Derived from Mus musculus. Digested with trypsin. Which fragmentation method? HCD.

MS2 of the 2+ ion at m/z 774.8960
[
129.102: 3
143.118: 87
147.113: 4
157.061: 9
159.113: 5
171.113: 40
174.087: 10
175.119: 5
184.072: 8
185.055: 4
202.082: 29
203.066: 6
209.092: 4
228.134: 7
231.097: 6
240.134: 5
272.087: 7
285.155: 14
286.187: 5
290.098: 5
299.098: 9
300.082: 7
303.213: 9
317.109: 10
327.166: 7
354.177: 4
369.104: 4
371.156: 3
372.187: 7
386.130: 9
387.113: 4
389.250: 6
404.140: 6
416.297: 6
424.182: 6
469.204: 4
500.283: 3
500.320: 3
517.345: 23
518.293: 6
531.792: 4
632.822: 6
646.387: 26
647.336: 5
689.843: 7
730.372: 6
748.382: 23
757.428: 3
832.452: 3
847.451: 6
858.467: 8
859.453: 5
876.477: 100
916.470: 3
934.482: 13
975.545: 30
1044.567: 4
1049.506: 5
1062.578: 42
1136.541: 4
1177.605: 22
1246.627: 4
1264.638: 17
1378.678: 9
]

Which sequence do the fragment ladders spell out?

A neutral mass of 1547.777 Da follows from the precursor at m/z 774.8960 with charge 2+.

y series, read from the C-terminus, beginning at water plus a proton (19.018):
y1 147.113: +128.095 = K
y2 303.213: +156.100 = R
y3 416.297: +113.084 = L/I
y4 517.345: +101.048 = T
y5 646.387: +129.042 = E
y7 876.477: +230.090 = possibly E + T, or M + V
y8 975.545: +99.068 = V
y9 1062.578: +87.033 = S
y10 1177.605: +115.027 = D
y11 1264.638: +87.033 = S
y12 1378.678: +114.040 = N
What is left from the last y ion to MH+: 170.11 = possibly A + V, or G + L/I

Start at 1.007 (a proton) and follow the b series from the N-terminus:
b2 171.113: +170.106 = possibly A + V, or G + L/I
b3 285.155: +114.042 = N
b4 372.187: +87.032 = S

Reading, N- to C-terminus: {170.106}NSDSV{230.090}ETLRK (unresolved stretches are given as masses). Mass does not tell L from I, so L stands for either.

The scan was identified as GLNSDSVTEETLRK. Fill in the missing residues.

GL accounts for the 170.106 gap (calc. 170.106).
TE accounts for the 230.090 gap (calc. 230.090).
Whole peptide: calculated 1547.779 Da, measured 1547.777.

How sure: very high
Annotation: 147.113 [y1]; 303.213 [y2]; 416.297 [y3]; 517.345 [y4]; 646.387 [y5]; 876.477 [y7]; 975.545 [y8]; 1062.578 [y9]; 531.792 [y9^2+]; 1177.605 [y10]; 1264.638 [y11]; 632.822 [y11^2+]; 1378.678 [y12]; 689.843 [y12^2+]; 171.113 [b2]; 285.155 [b3]; 372.187 [b4]; 129.102 [y1-H2O]; 286.187 [y2-NH3]; 500.320 [y4-NH3]; 858.467 [y7-H2O]; 859.453 [y7-NH3]; 1044.567 [y9-H2O]; 1246.627 [y11-H2O]; 354.177 [b4-H2O]; 469.204 [b5-H2O]; 143.118 [a2]; 174.087 [NS-CO internal]; 184.072 [NS-H2O internal]; 185.055 [SD-H2O internal]; 202.082 [NS internal]; 203.066 [SD internal]; 228.134 [LN internal]; 231.097 [TE internal]; 272.087 [SDS-H2O internal]; 290.098 [SDS internal]; 299.098 [NSD-H2O internal]; 317.109 [NSD internal]; 404.140 [NSDS internal]; 500.283 [ETLR internal]